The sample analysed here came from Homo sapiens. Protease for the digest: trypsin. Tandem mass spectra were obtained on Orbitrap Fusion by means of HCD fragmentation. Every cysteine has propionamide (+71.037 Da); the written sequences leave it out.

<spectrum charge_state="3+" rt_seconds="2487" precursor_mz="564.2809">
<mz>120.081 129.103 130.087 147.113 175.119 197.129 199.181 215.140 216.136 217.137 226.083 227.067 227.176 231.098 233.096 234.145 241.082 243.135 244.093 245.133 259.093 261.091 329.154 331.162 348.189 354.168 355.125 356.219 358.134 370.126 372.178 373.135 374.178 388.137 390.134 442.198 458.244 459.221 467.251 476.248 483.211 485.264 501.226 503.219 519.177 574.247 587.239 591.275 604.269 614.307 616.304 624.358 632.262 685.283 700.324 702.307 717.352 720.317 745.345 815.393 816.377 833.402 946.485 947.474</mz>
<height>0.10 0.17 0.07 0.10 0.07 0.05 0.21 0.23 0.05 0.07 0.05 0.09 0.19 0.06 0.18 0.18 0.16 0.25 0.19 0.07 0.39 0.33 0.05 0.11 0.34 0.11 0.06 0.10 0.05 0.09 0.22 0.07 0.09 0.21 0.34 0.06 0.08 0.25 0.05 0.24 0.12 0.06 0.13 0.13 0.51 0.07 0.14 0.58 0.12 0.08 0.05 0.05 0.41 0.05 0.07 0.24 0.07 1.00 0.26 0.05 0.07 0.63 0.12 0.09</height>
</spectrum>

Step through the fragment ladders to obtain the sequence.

The precursor sits at m/z 564.2809 with charge 3+, so the neutral mass is 1689.821 Da.

With water plus a proton (19.018) as the starting point, the y ladder from the C-terminus reads:
y1 147.113: +128.095 = K
y2 234.145: +87.032 = S
y3 348.189: +114.044 = N
y4 476.248: +128.059 = Q
y5 591.275: +115.027 = D
y6 720.317: +129.042 = E
y7 833.402: +113.085 = L/I
y8 946.485: +113.083 = L/I
Last y -> MH+ (whole peptide): 744.34 = an open gap

For the b series, read from the N-terminus and start from a proton (1.007):
b2 261.091: +260.084 = a gap, perhaps E + M
b3 390.134: +129.043 = E
b4 519.177: +129.043 = E
b5 632.262: +113.085 = L/I
b6 745.345: +113.083 = L/I

The steps fix <gap 260.084>EELLLLEDQNSK, where a mass stands for residues that they leave open. Mass does not tell L from I, so L stands for either.

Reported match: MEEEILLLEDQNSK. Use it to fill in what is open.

260.084: ME, 260.083 by calculation
Calculated mass 1689.813 Da; observed 1689.821 Da.

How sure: 0.99
Fragment annotation: y1-H2O (129.103), y1-NH3 (130.087), y1 (147.113), internal IL-CO (199.181), internal EI-CO (215.140), y2-H2O (216.136), internal IL (227.176), internal EE-CO (231.098), a2 (233.096), y2 (234.145), internal EE-H2O (241.082), internal EI (243.135), internal DQ (244.093), internal EE (259.093), b2 (261.091), y3-NH3 (331.162), y3 (348.189), internal EEI-H2O (354.168), internal EDQ-H2O (355.125), internal EIL (356.219), internal DQN (358.134), internal EEE-H2O (370.126), internal EEI (372.178), internal EDQ (373.135), internal EEE (388.137), b3 (390.134), y4-NH3 (459.221), y4 (476.248), internal EEIL (485.264), b4 (519.177), y5-NH3 (574.247), y5 (591.275), a5 (604.269), b5 (632.262), y6-H2O (702.307), a6 (717.352), y6 (720.317), b6 (745.345), y7-H2O (815.393), y7-NH3 (816.377), y7 (833.402), y8 (946.485)